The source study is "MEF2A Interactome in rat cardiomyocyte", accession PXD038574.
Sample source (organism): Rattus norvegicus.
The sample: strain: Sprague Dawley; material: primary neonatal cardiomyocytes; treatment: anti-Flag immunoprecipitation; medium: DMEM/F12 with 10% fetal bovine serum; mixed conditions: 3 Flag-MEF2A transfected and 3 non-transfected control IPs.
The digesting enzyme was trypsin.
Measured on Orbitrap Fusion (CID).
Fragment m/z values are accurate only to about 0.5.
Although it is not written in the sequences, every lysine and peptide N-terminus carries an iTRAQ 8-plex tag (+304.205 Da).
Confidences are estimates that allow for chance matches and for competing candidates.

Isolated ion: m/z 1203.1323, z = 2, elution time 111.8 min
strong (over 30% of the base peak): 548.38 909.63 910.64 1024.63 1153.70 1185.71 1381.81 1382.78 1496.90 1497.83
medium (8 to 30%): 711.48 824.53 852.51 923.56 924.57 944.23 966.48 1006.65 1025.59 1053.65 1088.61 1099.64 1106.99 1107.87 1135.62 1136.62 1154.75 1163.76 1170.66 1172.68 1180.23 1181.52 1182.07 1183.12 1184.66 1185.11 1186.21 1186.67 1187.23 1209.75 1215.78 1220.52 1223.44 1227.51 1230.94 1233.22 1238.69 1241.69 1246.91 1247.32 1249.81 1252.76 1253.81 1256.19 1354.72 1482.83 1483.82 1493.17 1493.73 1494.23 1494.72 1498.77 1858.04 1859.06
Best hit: GADYLVTEVEN(+0.98)GGSLGSK, 0.85
Modifications: deamidation on N11
Molecular formula: C90[13C]14H169N25[15N]2O37
Monoisotopic mass: 2404.2583 Da
Error: -3.4 ppm
Bond coverage: 7 of 17
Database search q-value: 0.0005
Residues whose order the peaks leave open: G1-D3, E8-N11, G13-K18
Peaks accounted for: 548.38 = b3, 711.48 = b4, 824.53 = b5, 852.51 = y6, 909.63 = y7, 910.64 = y7 M+1, 923.56 = b6, 924.57 = b6 M+1, 1006.65 = b7-18 or y8-18, 1024.63 = y8 or b7, 1135.62 = b8-18 or y9-18, 1153.70 = y9 or b8, 1252.76 = y10 or b9, 1381.81 = y11, 1382.78 = y11 M+1, 1482.83 = y12, 1483.82 = y12 M+1, 1496.90 = b11, 1497.83 = b11 M+1, 1858.04 = y15, 1859.06 = y15 M+1